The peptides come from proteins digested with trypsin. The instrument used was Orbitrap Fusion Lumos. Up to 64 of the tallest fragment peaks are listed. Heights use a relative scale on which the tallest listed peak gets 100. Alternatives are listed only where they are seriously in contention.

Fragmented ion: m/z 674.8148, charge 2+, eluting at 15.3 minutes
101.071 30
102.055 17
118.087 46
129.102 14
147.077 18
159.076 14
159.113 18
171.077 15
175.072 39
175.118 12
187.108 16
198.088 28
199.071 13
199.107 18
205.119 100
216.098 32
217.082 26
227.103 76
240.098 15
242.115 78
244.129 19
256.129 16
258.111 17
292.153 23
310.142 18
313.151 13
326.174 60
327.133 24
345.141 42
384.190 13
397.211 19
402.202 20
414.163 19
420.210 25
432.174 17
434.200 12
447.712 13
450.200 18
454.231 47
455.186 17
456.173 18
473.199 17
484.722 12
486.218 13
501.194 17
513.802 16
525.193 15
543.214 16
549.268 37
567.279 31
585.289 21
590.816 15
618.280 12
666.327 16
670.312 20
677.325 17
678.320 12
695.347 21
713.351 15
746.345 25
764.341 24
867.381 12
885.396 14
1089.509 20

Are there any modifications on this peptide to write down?
No, there is none to report.

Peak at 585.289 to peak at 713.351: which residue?
The spacing comes out at 128.062. That corresponds to glutamine (Q), residue mass 128.059.

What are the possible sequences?
1) ASTPEVQSEQSSV	almost certain, 99%

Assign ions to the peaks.
ion	m/z
y2+	205.119
b3-H2O+	242.115
internal PEV	326.174
internal PEVQ	454.231
y1+	118.087
internal QSE	345.141
b6-H2O+	567.279
imm. Q	101.071
y4+	420.210
y7-H2O+	746.345
y7+	764.341
internal QSE-H2O	327.133
y3+	292.153
b7-H2O+	695.347
b6+	585.289
y10+	1089.509
y4-H2O+	402.202
internal QSEQ	473.199
imm. E	102.055
internal SEQS	432.174
y2-H2O+	187.108
b7+	713.351
b2+	159.076
b5+	486.218
y6-H2O+	618.280

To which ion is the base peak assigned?
m/z 205.119 is y2+: the last 2 residues (SV), charge 1+.

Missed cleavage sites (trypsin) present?
No site was missed.

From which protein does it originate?
Sperm acrosome membrane-associated protein 1 (SPACA1, Q9HBV2), residues 255 to 267.